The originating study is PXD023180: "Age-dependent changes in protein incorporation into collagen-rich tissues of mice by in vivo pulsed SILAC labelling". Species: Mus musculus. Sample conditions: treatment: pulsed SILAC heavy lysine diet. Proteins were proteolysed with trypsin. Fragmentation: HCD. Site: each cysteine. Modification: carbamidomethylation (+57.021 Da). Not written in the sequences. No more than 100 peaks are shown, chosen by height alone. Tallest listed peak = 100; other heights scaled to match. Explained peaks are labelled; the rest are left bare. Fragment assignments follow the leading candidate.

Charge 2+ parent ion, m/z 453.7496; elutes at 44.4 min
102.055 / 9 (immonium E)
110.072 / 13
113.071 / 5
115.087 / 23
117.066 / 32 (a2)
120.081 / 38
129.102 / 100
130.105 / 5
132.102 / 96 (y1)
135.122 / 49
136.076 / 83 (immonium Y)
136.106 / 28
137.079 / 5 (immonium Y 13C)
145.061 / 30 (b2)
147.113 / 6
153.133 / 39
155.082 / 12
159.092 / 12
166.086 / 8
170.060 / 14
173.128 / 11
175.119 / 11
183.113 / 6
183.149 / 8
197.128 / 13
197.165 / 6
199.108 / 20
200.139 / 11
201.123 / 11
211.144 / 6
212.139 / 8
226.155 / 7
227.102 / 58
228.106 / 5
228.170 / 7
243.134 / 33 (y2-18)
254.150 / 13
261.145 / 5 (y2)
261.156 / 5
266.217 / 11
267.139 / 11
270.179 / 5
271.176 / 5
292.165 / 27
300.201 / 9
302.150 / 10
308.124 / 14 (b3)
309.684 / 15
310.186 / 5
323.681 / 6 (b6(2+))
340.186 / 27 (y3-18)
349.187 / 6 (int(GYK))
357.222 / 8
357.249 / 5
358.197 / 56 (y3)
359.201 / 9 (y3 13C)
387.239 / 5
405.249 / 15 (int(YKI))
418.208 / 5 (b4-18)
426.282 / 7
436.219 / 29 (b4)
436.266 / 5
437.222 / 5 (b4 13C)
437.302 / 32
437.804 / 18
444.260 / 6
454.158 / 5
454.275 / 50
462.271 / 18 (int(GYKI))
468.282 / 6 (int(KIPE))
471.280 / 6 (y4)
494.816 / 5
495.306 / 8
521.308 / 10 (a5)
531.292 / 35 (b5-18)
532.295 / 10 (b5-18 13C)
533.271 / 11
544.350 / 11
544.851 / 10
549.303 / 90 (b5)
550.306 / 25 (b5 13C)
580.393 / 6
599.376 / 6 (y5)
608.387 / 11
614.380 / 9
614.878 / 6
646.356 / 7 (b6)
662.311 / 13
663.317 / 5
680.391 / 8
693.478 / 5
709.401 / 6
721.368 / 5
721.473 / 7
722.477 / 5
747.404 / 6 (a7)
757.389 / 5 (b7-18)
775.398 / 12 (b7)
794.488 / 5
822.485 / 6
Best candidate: SGYKIPEL - 99%
Elemental formula: C42H67N9O13
Error: -1.3 ppm
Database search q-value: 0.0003
Neutral mass: 905.485 Da
Order not shown by the fragments: S1-G2